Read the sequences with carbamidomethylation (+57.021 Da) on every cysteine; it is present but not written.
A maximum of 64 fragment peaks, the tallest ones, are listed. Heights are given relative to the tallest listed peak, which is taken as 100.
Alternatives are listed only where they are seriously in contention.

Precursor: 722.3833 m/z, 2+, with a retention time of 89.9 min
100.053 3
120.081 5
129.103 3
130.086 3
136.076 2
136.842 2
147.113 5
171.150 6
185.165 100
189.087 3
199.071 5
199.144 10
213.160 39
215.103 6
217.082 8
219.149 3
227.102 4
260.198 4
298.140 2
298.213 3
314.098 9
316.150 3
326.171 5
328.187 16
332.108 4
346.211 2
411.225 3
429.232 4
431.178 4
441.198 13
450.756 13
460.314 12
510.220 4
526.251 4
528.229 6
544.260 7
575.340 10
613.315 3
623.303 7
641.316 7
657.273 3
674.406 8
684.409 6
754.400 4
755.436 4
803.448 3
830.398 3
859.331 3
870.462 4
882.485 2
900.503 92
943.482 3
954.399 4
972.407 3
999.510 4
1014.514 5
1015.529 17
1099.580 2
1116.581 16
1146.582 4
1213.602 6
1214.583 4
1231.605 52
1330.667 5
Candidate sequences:
1) LVDTDPEVDSIIK (99%)
Calculated monoisotopic mass: 1442.7504 Da | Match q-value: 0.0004 | Measured neutral mass: 1442.752 Da | Order not shown by the fragments: S10-I11
Peak labels: [(129.103, "y1-H2O"), (130.086, "y1-NH3"), (147.113, "y1"), (185.165, "a2"), (189.087, "int DT-CO"), (199.071, "int DT-H2O"), (213.160, "b2"), (215.103, "int VD"), (217.082, "int DT"), (227.102, "int PE"), (260.198, "y2"), (298.140, "int VDT-H2O"), (314.098, "int DTD-H2O"), (316.150, "int VDT"), (326.171, "int PEV"), (328.187, "b3"), (332.108, "int DTD"), (411.225, "b4-H2O"), (429.232, "b4"), (431.178, "int VDTD"), (441.198, "int DPEV"), (450.756, "y8++"), (460.314, "y4"), (526.251, "b5-H2O"), (528.229, "int PEVDS"), (544.260, "b5"), (575.340, "y5"), (613.315, "a6"), (623.303, "b6-H2O"), (641.316, "b6"), (674.406, "y6"), (803.448, "y7"), (882.485, "y8-H2O"), (900.503, "y8"), (1015.529, "y9"), (1116.581, "y10"), (1213.602, "y11-H2O"), (1214.583, "y11-NH3"), (1231.605, "y11"), (1330.667, "y12")]

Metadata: enzyme=trypsin. Fragmentation used: HCD.